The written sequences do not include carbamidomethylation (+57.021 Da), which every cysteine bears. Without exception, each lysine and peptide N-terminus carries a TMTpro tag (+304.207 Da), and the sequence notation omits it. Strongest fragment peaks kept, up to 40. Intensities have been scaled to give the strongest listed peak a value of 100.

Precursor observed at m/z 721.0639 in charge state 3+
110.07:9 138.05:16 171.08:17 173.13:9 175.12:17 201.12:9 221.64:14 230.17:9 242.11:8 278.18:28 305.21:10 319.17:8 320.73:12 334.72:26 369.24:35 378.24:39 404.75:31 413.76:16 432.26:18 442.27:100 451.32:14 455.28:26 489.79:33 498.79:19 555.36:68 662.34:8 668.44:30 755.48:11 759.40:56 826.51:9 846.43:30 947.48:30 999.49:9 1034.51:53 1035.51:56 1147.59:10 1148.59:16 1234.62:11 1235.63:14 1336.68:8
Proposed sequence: HIISATSLSTSPTELGSR (secure, 99%)
Modified residues: only the fixed ones | Molecular formula: C86[13C]7H158N24[15N]2O32 | Mass error: -0.6 ppm | Matched intensity: 85% | Bonds covered: 15 of 17 | From protein: Protein PRRC2B (PRRC2B, Q5JSZ5) | Residues: 216-233 | Protein's organism: Homo sapiens
Annotation:
175.12  y(1) +R
319.17  y(3) +GS
432.26  y(4) +L
662.34  y(6) +TE
759.40  y(7) +P
846.43  y(8) +S
947.48  y(9) +T
1034.51  y(10) +S
1147.59  y(11) +L
1234.62  y(12) +S
442.27  b(1) +H
221.64  b(1)^2+
555.36  b(2) +I
278.18  b(2)^2+
668.44  b(3) +I
334.72  b(3)^2+
755.48  b(4) +S
378.24  b(4)^2+
826.51  b(5) +A
413.76  b(5)^2+
369.24  b(4)-18^2+
404.75  b(5)-18^2+
455.28  b(6)-18^2+
498.79  b(7)-18^2+
173.13  internal IS-28
201.12  internal IS
110.07  immonium H
305.21  tag ion
1035.51  y(10) isotope
1235.63  y(12) isotope

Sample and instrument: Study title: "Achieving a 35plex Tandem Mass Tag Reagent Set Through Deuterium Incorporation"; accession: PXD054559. The sample is from Homo sapiens. The sample: material: cells. Digestion: trypsin. Fragmentation was done with HCD.